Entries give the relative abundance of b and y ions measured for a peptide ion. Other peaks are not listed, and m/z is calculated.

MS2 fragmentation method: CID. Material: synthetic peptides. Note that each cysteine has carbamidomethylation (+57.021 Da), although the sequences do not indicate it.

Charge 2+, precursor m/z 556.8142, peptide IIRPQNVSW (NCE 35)
BEGIN PEAKS
205.097 (29) (y1)
227.175 (4) (b2)
292.129 (72) (y2)
361.719 (1) (b6++)
383.277 (45) (b3)
391.198 (3) (y3)
411.253 (16) (b7++)
454.769 (42) (b8++)
500.272 (1) (y8++)
505.241 (3) (y4)
608.388 (7) (b5)
722.431 (10) (b6)
730.352 (38) (y6)
821.499 (100) (b7)
886.453 (16) (y7)
908.531 (74) (b8)
END PEAKS

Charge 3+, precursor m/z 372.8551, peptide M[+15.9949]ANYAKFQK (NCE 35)
BEGIN PEAKS
147.113 (5) (y1)
211.624 (13) (y3++)
219.080 (7) (b2)
275.671 (71) (y4++)
311.190 (45) (y5++)
333.123 (5) (b3)
392.721 (24) (y6++)
422.240 (36) (y3)
449.743 (95) (y7++)
485.261 (100) (y8++)
485.726 (38) (b8++)
496.186 (9) (b4)
550.335 (11) (y4)
567.223 (4) (b5)
621.372 (4) (y5)
END PEAKS

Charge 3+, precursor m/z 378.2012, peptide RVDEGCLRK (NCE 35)
BEGIN PEAKS
128.592 (18) (b2++)
147.113 (9) (y1)
256.177 (6) (b2)
279.138 (3) (b5++)
288.668 (12) (y4++)
303.214 (9) (y2)
317.179 (100) (y5++)
359.153 (58) (b6++)
371.204 (76) (b3)
416.298 (21) (y3)
439.213 (6) (y7++)
488.748 (6) (y8++)
493.745 (24) (b8++)
500.246 (36) (b4)
557.268 (6) (b5)
576.329 (6) (y4)
633.350 (3) (y5)
END PEAKS